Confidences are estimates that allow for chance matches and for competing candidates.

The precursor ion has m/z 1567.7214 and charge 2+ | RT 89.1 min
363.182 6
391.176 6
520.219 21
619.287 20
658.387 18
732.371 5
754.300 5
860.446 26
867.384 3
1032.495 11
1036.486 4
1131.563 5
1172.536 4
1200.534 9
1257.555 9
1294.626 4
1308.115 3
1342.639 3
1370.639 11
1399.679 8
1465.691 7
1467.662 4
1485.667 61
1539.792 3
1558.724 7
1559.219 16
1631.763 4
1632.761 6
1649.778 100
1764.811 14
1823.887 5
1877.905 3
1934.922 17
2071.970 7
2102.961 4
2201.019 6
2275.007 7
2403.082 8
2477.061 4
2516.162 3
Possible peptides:
* [Carbamidomethyl]-FWEVISDEHGIDPSGNYVGDSDLQLER [70%]
Observed mass: 3133.428 Da
Interpreted peaks:
a2 363.182
b2 391.176
b3 520.219
b4 619.287
y5 658.387
b5 732.371
y7 860.446
y9 1032.495
y19^2 1036.486
y10 1131.563
a9 1172.536
b9 1200.534
b10 1257.555
y11 1294.626
y24^2 1308.115
a11 1342.639
b11 1370.639
y13 1465.691
b12-H2O 1467.662
b12 1485.667
precursor-H2O^2 1558.724
precursor-NH3^2 1559.219
y15-H2O 1631.763
y15-NH3 1632.761
y15 1649.778
y16 1764.811
y17 1877.905
y18 1934.922
y19 2071.970
b18 2102.961
y20 2201.019
b20 2275.007
y22 2403.082
b22 2477.061
y23 2516.162

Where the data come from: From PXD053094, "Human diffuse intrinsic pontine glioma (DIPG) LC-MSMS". The sample was obtained from Homo sapiens. Whole-cell lysates of DIPG cells immunoprecipitated with anti-Flag affinity gel, eluates run on SDS-PAGE, Coomassie-stained bands excised, in-gel digested and analysed by LC-MS/MS on a Q Exactive HF; database search against human UniProt at 1% FDR. Sample conditions: material: anti-Flag immunoprecipitate from whole-cell lysate; extract: Flag affinity pull-down, SDS-PAGE gel bands. Protein cleavage by trypsin. Fragmentation was carried out by HCD, with Q Exactive HF as the instrument.